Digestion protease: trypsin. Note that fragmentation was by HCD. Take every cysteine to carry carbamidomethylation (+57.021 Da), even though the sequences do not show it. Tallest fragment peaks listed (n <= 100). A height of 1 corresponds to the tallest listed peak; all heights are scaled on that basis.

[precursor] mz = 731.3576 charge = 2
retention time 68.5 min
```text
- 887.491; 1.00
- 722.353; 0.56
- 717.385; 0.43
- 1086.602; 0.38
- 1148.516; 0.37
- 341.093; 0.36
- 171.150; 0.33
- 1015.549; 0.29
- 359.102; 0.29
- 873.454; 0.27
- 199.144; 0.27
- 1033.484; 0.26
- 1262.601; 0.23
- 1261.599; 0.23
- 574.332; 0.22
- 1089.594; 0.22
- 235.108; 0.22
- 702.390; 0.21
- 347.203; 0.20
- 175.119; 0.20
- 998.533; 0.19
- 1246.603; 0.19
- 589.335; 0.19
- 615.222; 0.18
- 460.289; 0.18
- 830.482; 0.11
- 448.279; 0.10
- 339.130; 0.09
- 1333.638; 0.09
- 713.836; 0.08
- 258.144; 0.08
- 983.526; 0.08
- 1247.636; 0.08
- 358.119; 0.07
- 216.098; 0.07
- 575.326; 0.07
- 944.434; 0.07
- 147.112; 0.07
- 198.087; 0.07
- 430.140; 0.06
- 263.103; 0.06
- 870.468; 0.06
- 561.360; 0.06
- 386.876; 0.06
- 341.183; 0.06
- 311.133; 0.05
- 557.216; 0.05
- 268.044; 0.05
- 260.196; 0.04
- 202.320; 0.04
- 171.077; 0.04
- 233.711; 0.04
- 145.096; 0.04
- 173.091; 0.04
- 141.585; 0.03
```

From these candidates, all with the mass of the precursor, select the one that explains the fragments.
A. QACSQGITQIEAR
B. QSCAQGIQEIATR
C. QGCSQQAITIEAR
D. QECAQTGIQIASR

Option: B; peptide: QSCAQGIQEIATR.

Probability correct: 99%
Identified fragments:
* 145.096 = internal-AT-CO
* 173.091 = internal-AT
* 175.119 = y(1)
* 198.087 = b(2)-H2O
* 216.098 = b(2)
* 347.203 = y(3)
* 358.119 = b(3)-H2O
* 359.102 = b(3)-NH3
* 430.140 = b(4)-NH3
* 460.289 = y(4)
* 557.216 = b(5)-H2O
* 589.335 = y(5)
* 615.222 = b(6)-NH3
* 717.385 = y(6)
* 722.353 = precursor-H2O 2+
* 830.482 = y(7)
* 870.468 = y(8)-NH3
* 887.491 = y(8)
* 998.533 = y(9)-NH3
* 1015.549 = y(9)
* 1086.602 = y(10)
* 1246.603 = y(11)
* 1333.638 = y(12)
Likely interfering peptide: VVLDCGNGAGGSVVR/2 at m/z 730.37, with b(2) 199.144, y(6) 574.332, y(8) 702.390, y(10) 873.454, y(11) 1033.484, y(12) 1148.516, y(13) 1261.599